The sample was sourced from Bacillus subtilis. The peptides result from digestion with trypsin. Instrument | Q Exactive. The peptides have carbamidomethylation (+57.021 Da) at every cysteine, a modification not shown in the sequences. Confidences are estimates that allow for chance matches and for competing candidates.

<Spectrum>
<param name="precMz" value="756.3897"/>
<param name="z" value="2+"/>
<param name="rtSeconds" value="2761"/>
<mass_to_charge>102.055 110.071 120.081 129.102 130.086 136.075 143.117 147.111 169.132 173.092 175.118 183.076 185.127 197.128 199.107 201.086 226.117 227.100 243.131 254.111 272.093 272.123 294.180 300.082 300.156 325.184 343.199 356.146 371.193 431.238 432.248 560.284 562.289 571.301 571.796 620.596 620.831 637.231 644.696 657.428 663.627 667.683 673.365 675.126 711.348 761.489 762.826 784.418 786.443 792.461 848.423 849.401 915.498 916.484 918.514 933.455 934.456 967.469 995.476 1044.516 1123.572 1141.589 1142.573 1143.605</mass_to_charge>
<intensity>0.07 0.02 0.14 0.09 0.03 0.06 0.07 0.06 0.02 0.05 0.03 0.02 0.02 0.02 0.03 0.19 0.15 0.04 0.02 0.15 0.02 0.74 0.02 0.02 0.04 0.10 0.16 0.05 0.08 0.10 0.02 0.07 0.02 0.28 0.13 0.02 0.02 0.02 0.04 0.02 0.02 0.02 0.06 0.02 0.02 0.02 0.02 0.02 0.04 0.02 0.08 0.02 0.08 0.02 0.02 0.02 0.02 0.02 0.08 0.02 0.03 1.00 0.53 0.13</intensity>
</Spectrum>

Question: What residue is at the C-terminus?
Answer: Lysine, symbol K.

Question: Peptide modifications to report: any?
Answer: Yes, the peptide carries deamidation on Q6.

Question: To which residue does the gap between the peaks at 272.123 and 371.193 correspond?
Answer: Observed difference: 99.070. Matching residue: valine (V). Residue mass: 99.068.

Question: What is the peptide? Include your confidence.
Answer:
1. EAAVPQ(deam)EIIEHFK (confidence 0.98)

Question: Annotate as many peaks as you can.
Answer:
a1: 102.055
Imm-H: 110.071
Imm-F: 120.081
y1-H2O: 129.102
y1-NH3: 130.086
y1: 147.111
internal VP-CO: 169.132
a2: 173.092
b2-H2O: 183.076
internal VP: 197.128
internal PQ(deam)-CO: 199.107
b2: 201.086
internal PQ(deam): 227.100
b3-H2O: 254.111
b3: 272.123
y2: 294.180
a4: 343.199
internal PQ(deam)E: 356.146
b4: 371.193
y3: 431.238
y4: 560.284
y9-H2O++: 562.289
y9++: 571.301
y10++: 620.831
y5: 673.365
y6: 786.443
y7: 915.498
y8: 1044.516
y9-H2O: 1123.572
y9: 1141.589

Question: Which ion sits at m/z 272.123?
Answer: That's b3 at m/z 272.123, in other words the first 3 residues (EAA), charge 1+.

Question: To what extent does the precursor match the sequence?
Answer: -1.3 ppm, based on a calculated m/z of 756.3907.

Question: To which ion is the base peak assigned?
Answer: That's y9 at m/z 1141.589, in other words the last 9 residues (PQEIIEHFK), charge 1+.

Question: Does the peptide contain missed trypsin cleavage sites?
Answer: Zero missed sites.